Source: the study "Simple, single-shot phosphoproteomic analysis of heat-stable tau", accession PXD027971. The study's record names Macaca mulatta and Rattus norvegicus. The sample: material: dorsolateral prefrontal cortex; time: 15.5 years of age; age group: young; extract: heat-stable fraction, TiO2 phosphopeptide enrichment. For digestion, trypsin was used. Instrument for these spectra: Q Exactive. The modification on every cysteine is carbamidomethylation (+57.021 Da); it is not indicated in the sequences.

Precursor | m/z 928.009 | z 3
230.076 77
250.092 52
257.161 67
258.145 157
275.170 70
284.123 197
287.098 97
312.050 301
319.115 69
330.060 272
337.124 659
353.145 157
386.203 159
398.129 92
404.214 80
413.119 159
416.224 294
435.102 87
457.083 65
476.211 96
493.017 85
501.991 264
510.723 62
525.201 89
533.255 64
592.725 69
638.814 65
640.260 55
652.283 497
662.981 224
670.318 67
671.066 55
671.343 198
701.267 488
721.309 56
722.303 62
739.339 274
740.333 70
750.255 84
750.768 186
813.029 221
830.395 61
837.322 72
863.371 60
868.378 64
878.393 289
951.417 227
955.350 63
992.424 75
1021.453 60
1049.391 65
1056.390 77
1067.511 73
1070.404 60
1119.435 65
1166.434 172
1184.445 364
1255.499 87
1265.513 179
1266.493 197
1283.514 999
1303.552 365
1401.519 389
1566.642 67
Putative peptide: GGGDEESGEHTQVPADS(+79.97)PDS(+79.97)HEEQK (confidence 99%)
Formula: C104H158N32O54P2
Calculated mass: 2781.0076 Da
Share of listed intensity explained: 49%
Cleavages seen: 13 of 24
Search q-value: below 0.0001
Residues whose order the peaks leave open: G1-D4, S7-H10, P14-D16, P18-D19, Q24-K25
Peak labels: {"230.076": "int(GGD)", "257.161": "y2-H2O", "258.145": "y2-NH3", "275.170": "y2", "284.123": "int(PAD)", "287.098": "b4", "386.203": "y3-H2O", "398.129": "b5-H2O", "404.214": "y3", "476.211": "y8-H3PO4++", "525.201": "y8++", "533.255": "y4", "592.725": "b12++", "670.318": "y5", "701.267": "y12-H3PO4++", "739.339": "y6-H3PO4", "750.255": "y12++", "837.322": "y6", "951.417": "y8-H3PO4", "955.350": "b10", "1049.391": "y8", "1056.390": "b11", "1119.435": "y19++", "1166.434": "b12-H2O", "1184.445": "b12", "1265.513": "b13-H2O", "1266.493": "b13-NH3", "1283.514": "b13", "1401.519": "y12-H3PO4", "1566.642": "b16"}